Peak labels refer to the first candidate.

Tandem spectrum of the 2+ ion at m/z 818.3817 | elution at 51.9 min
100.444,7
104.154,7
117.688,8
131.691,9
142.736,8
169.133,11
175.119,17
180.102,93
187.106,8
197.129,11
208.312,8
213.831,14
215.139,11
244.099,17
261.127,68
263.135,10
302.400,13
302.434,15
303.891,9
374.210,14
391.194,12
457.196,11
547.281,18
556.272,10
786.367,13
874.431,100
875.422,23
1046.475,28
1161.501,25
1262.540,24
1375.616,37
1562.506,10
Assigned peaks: [(175.12, "y1"), (391.19, "y3"), (547.28, "y5"), (874.43, "y8"), (1046.48, "y10"), (1161.50, "y11"), (1262.54, "y12"), (261.13, "b2"), (374.21, "b3"), (197.13, "b2-CH4SO"), (215.14, "int. LT")]
Top candidate: IM[Oxidation]LTDGDPTEGVTDR
Match confidence: 99%
Other possibilities: none
PTMs: oxidation on M2; Elemental formula: C66H110N18O28S; Theoretical neutral mass: 1634.7458 Da; Bond coverage: 8 of 14; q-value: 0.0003; Organism: Homo sapiens; Termini: one end was not made by the enzyme

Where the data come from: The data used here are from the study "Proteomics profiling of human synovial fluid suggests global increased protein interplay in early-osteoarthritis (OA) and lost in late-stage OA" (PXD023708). Source organism: Homo sapiens. Experimental condition: material: synovial fluid; clinical group: knee osteoarthritis. The digestion used trypsin. Instrument: Q Exactive HF-X, HCD.